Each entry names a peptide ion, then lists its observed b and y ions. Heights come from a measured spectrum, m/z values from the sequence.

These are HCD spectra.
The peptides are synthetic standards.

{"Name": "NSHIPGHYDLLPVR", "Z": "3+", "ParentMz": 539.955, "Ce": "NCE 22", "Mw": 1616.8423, "msms": [[339.141, 18, "b3"], [371.240, 27, "y3"], [372.183, 45, "b7^2"], [452.225, 18, "b4"], [453.714, 27, "b8^2"], [484.324, 18, "y4"], [511.228, 27, "b9^2"], [567.770, 18, "b10^2"], [583.819, 100, "y10^2"], [597.408, 27, "y5"], [624.312, 18, "b11^2"], [640.362, 45, "y11^2"], [708.891, 27, "y12^2"], [712.435, 36, "y6"], [743.358, 18, "b7"], [875.499, 36, "y7"]]}

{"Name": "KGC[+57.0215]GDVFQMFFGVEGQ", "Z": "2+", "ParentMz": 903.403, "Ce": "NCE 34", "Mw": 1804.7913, "msms": [[147.076, 100, "y1"], [186.124, 31, "b2"], [204.098, 61, "y2"], [333.140, 25, "y3"], [346.154, 3, "b3"], [432.209, 5, "y4"], [446.703, 15, "b8^2"], [489.230, 7, "y5"], [512.223, 12, "b9^2"], [518.203, 16, "b5"], [585.757, 6, "b10^2"], [617.271, 29, "b6"], [636.299, 12, "y6"], [687.802, 6, "b12^2"], [764.340, 25, "b7"], [783.367, 4, "y7"], [892.398, 37, "b8"], [1023.439, 44, "b9"], [1170.507, 30, "b10"], [1317.575, 9, "b11"], [1374.597, 11, "b12"], [1473.665, 5, "b13"], [1602.708, 3, "b14"]]}

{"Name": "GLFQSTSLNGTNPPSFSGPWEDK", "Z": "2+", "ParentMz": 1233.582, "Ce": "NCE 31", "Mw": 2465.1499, "msms": [[147.113, 3, "y1"], [171.113, 2, "b2"], [262.140, 9, "y2"], [318.181, 7, "b3"], [391.182, 7, "y3"], [446.240, 3, "b4"], [533.272, 5, "b5"], [577.262, 3, "y4"], [674.314, 16, "y5"], [721.352, 2, "b7"], [731.336, 24, "y6"], [818.368, 27, "y7"], [834.436, 2, "b8"], [965.436, 13, "y8"], [967.450, 2, "y18^2"], [1052.468, 7, "y9"], [1149.521, 22, "y10"], [1220.591, 2, "b12"], [1246.574, 100, "y11"], [1360.617, 10, "y12"], [1461.664, 3, "y13"], [1501.728, 3, "b15"], [1518.686, 7, "y14"], [1632.729, 7, "y15"], [1745.813, 2, "y16"]]}

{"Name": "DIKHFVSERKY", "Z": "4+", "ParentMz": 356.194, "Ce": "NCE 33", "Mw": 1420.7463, "msms": [[182.081, 25, "y1"], [229.118, 2, "b2"], [233.642, 12, "y3^2"], [247.640, 5, "b4^2"], [298.164, 5, "y4^2"], [310.176, 9, "y2"], [341.680, 27, "y5^2"], [355.854, 15, "y8^3"], [357.213, 2, "b3"], [371.533, 4, "b9^3"], [391.214, 22, "y6^2"], [398.552, 12, "y9^3"], [414.231, 4, "b10^3"], [464.748, 15, "y7^2"], [466.277, 12, "y3"], [494.272, 6, "b4"], [533.277, 46, "y8^2"], [595.320, 12, "y4"], [597.325, 5, "y9^2"], [641.341, 4, "b5"], [682.352, 100, "y5"], [781.420, 36, "y6"], [928.489, 16, "y7"]]}

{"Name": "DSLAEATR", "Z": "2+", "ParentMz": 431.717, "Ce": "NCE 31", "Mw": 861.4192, "msms": [[175.119, 10, "y1"], [203.066, 14, "b2"], [276.167, 4, "y2"], [316.150, 5, "b3"], [347.204, 22, "y3"], [476.246, 45, "y4"], [547.283, 100, "y5"], [660.367, 27, "y6"], [747.400, 2, "y7"]]}

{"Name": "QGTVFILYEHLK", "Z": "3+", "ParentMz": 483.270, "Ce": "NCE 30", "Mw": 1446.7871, "msms": [[147.113, 4, "y1"], [186.087, 1, "b2"], [260.197, 6, "y2"], [287.135, 3, "b3"], [345.184, 11, "y5^2"], [386.203, 7, "b4"], [397.256, 19, "y3"], [401.727, 18, "y6^2"], [458.269, 6, "y7^2"], [526.298, 24, "y4"], [531.803, 11, "y8^2"], [533.272, 13, "b5"], [581.337, 3, "y9^2"], [646.356, 4, "b6"], [689.362, 95, "y5"], [802.446, 100, "y6"], [915.530, 16, "y7"], [1062.598, 7, "y8"]]}

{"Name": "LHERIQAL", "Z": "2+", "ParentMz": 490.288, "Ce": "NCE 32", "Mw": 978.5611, "msms": [[132.102, 10, "y1"], [203.139, 8, "y2"], [251.150, 33, "b2"], [268.651, 4, "b4^2"], [325.193, 2, "b5^2"], [331.198, 1, "y3"], [380.193, 3, "b3"], [389.222, 27, "b6^2"], [424.741, 16, "b7^2"], [433.746, 100, "y7^2"], [536.294, 8, "b4"], [600.383, 12, "y5"], [649.378, 4, "b5"], [729.425, 77, "y6"], [777.437, 11, "b6"], [848.474, 5, "b7"], [866.484, 15, "y7"]]}

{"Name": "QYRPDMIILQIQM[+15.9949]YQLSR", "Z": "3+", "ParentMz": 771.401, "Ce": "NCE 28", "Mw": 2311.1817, "msms": [[175.119, 23, "y1"], [262.151, 31, "y2"], [375.235, 31, "y3"], [452.721, 31, "b7^2"], [503.294, 23, "y4"], [509.263, 46, "b8^2"], [527.771, 8, "y8^2"], [565.805, 23, "b9^2"], [629.834, 15, "b10^2"], [648.342, 8, "y10^2"], [666.357, 38, "y5"], [686.376, 15, "b11^2"], [750.406, 31, "b12^2"], [791.350, 23, "b6"], [813.392, 38, "y6"], [904.435, 100, "b7"], [905.455, 38, "b14^2"], [941.451, 92, "y7"], [1017.519, 100, "b8"], [1054.535, 46, "y8"], [1130.603, 38, "b9"], [1182.594, 31, "y9"], [1258.661, 31, "b10"], [1295.678, 15, "y10"], [1371.745, 8, "b11"]]}

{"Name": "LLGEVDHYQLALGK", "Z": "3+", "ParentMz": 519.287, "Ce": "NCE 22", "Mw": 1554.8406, "msms": [[227.175, 12, "b2"], [522.777, 1, "y9^2"], [572.311, 3, "y10^2"], [636.833, 2, "y11^2"], [665.344, 100, "y12^2"], [721.886, 19, "y13^2"]]}

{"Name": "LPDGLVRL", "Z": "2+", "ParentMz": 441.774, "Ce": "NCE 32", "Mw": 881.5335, "msms": [[132.102, 3, "y1"], [211.144, 27, "b2"], [288.203, 4, "y2"], [376.227, 9, "b7^2"], [383.193, 4, "b4"], [385.232, 85, "y7^2"], [387.271, 12, "y3"], [500.355, 4, "y4"], [557.377, 64, "y5"], [672.404, 100, "y6"], [769.457, 45, "y7"]]}